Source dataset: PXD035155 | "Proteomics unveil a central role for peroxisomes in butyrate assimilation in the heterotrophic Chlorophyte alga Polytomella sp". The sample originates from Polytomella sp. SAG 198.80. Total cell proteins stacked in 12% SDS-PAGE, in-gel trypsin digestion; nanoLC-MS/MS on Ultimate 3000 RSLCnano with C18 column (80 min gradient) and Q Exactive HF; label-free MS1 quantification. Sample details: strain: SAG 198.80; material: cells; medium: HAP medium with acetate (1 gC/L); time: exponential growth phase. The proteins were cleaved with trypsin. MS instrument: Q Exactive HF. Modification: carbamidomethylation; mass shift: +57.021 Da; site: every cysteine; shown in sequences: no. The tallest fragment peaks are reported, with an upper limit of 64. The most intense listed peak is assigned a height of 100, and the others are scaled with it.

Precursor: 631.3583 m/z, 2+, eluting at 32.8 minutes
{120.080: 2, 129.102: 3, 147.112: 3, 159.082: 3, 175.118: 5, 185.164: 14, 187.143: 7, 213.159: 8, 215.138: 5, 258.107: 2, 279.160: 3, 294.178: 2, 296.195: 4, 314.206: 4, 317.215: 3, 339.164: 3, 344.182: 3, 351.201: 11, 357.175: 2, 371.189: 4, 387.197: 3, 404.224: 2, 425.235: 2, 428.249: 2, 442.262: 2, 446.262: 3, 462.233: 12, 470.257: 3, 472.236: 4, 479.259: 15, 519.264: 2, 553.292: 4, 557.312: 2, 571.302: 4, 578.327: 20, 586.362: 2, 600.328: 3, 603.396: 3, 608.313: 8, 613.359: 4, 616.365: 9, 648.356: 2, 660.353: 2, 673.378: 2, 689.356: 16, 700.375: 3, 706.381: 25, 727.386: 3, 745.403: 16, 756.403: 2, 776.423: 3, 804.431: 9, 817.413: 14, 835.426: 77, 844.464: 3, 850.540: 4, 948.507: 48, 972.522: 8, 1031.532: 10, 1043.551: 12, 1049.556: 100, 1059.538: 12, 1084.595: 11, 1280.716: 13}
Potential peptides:
1. VLTLEQVQGFK: 99%
Chemical formula: C58H96N14O17
Precursor error: -4.5 ppm
Backbone bonds with an ion: 9 of 10
Measured neutral mass: 1260.702 Da
Marked peaks: {"120.080": "imm(F)", "129.102": "y1-H2O", "147.112": "y1", "185.164": "a2", "187.143": "int. LT-CO", "213.159": "b2", "215.138": "int. LT", "258.107": "int. EQ", "294.178": "y2", "296.195": "b3-H2O", "314.206": "b3", "339.164": "int. EQV-H2O", "344.182": "int. TLE", "351.201": "y3", "357.175": "int. EQV", "371.189": "int. LEQ", "462.233": "y4-NH3", "470.257": "int. LEQV", "472.236": "int. TLEQ", "479.259": "y4", "578.327": "y5", "689.356": "y6-NH3", "706.381": "y6", "817.413": "y7-H2O", "835.426": "y7", "948.507": "y8", "1049.556": "y9"}